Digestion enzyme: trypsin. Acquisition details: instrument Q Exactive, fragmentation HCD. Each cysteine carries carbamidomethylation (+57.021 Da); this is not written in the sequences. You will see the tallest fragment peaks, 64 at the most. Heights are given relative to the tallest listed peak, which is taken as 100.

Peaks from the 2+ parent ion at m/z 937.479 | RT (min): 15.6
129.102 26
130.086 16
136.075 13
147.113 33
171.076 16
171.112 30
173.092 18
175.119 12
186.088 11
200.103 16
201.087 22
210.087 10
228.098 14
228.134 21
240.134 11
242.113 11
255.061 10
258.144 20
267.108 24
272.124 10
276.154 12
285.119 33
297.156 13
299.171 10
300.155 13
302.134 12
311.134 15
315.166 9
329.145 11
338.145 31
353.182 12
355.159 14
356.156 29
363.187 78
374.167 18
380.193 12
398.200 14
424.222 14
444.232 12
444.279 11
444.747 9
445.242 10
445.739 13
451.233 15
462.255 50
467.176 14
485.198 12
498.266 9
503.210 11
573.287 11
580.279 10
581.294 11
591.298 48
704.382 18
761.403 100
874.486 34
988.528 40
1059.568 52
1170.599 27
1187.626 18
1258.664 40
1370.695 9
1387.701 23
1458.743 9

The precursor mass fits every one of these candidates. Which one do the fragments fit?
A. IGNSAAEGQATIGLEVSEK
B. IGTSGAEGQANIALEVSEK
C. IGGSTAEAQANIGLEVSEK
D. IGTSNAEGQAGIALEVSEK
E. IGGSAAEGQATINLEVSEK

The answer is IGGSTAEAQANIGLEVSEK, option C. The b and y ions that match come to 9 for A, 10 for B, 17 for C, 7 for D and 9 for E.

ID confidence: secure, 99%
Interpreted peaks: 129.102 [y1-H2O], 130.086 [y1-NH3], 147.113 [y1], 171.112 [b2], 173.092 [int TA], 186.088 [int AN], 200.103 [int AQ], 201.087 [int AE], 228.134 [b3], 258.144 [y2-H2O], 272.124 [int AEA], 276.154 [y2], 297.156 [b4-H2O], 299.171 [int ANI], 300.155 [int GLE], 302.134 [int TAE], 311.134 [int EAQ-H2O], 315.166 [b4], 329.145 [int EAQ], 363.187 [y3], 398.200 [b5-H2O], 462.255 [y4], 573.287 [y5-H2O], 591.298 [y5], 704.382 [y6], 761.403 [y7], 874.486 [y8], 988.528 [y9], 1059.568 [y10], 1170.599 [y11-NH3], 1187.626 [y11], 1258.664 [y12], 1387.701 [y13], 1458.743 [y14]